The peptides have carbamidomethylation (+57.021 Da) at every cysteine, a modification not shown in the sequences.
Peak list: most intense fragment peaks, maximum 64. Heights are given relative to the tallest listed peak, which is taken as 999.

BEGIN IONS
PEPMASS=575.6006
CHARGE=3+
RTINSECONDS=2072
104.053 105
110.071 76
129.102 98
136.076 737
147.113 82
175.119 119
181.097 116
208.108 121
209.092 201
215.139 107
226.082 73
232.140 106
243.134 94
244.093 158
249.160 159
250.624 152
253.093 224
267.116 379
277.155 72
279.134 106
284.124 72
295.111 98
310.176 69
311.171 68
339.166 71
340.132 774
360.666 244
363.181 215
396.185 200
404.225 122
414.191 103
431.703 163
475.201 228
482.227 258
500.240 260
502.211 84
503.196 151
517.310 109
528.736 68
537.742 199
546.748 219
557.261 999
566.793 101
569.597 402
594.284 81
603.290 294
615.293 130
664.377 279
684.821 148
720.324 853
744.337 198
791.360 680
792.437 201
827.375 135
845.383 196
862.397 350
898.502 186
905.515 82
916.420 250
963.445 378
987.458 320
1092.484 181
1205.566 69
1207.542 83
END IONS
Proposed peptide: QPMYLETAAYGHMGR (0.99)
PTMs: none
Molecular formula: C75H113N21O22S2
Intensity explained: 81%
Cleavages seen: 12 of 14
Protein: S-adenosylmethionine synthase (metK, A0A1P8JIW5)
Measured neutral mass: 1723.780 Da
Residues whose order the peaks leave open: Q1-M3
Peak assignments:
- 557.261: y5
- 720.324: y6
- 340.132: b3-NH3
- 136.076: immonium Y
- 791.360: y7
- 569.597: parent-H2O^3
- 267.116: int MY-CO
- 963.445: y9
- 862.397: y8
- 987.458: b9-H2O
- 603.290: y11^2
- 500.240: y4
- 482.227: y9^2
- 916.420: b8-H2O
- 360.666: y6^2
- 546.748: y10^2
- 363.181: y3
- 209.092: b2-NH3
- 396.185: y7^2
- 537.742: y10-H2O^2
- 744.337: b6-H2O
- 845.383: b7-H2O
- 1092.484: y10
- 431.703: y8^2
- 249.160: int YL-CO
- 250.624: y4^2
- 503.196: b4-NH3
- 684.821: y12^2
- 615.293: b5-H2O
- 208.108: b2-H2O
- 175.119: y1
- 215.139: int LE-CO
- 232.140: y2
- 279.134: y5^2
- 104.053: immonium M
- 295.111: int MY
- 243.134: int LE
- 502.211: b4-H2O
- 1207.542: b11-H2O
- 594.284: y11-H2O^2
- 110.071: immonium H
- 277.155: int YL
- 1205.566: y11
Probably mixed in: ENIQFITQR (2+, m/z 574.80): b2 244.093, y3 404.225, y4 517.310, y5 664.377, y6 792.437, y7 905.515

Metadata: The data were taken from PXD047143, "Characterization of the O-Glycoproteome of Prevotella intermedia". Derived from Prevotella intermedia ATCC 25611 = DSM 20706. Conditions of this sample: strain: ATCC 25611. Protease: trypsin. The mass spectrometer used for acquisition was Orbitrap Fusion Lumos.